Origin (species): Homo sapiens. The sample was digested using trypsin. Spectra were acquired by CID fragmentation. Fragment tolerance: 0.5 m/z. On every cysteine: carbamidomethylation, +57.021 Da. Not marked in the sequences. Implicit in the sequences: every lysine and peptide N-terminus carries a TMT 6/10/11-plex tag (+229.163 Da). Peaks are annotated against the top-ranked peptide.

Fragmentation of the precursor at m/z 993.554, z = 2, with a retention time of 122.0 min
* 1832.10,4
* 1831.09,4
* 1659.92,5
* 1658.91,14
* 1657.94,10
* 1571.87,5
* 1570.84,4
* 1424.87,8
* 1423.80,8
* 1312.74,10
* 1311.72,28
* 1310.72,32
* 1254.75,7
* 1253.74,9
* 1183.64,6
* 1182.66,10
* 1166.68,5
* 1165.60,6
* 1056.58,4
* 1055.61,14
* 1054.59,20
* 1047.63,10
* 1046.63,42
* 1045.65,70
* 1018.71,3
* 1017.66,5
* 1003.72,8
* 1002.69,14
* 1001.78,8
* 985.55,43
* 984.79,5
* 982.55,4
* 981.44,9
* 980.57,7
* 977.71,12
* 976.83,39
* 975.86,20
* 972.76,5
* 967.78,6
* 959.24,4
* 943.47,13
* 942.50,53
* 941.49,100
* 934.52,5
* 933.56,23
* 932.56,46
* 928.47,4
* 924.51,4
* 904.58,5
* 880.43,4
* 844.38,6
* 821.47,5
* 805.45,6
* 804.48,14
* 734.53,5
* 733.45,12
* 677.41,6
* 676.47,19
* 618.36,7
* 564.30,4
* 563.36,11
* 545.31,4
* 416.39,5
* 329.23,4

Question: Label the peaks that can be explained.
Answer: b1 = 329.23, b2 = 416.39, b3-H2O = 545.31, b3 = 563.36, b3+i = 564.30, y6 = 618.36, b4 = 676.47, b4+i = 677.41, b5 = 733.45, b5+i = 734.53, b6 = 804.48, b6+i = 805.45, y8 = 844.38, a7 = 904.58, y9-NH3 = 924.51, b7 = 932.56, b7+i = 933.56, y9 = 941.49, y9+i = 942.50, parent-H2O²⁺ = 984.79, a8 = 1017.66, b8 = 1045.65, b8+i = 1046.63, y10 = 1054.59, y10+i = 1055.61, y11-NH3 = 1165.60, y11-NH3+i = 1166.68, y11 = 1182.66, y11+i = 1183.64, y12 = 1253.74, y12+i = 1254.75, y13 = 1310.72, y13+i = 1311.72, y14 = 1423.80, y14+i = 1424.87, y15 = 1570.84, y16 = 1657.94

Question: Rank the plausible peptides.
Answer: VSFLGAQLPPEVAAMAR (very strong)

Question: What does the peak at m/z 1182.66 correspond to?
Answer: m/z 1182.66 is identified as y11, representing the last 11 residues (QLPPEVAAMAR), charge 1+.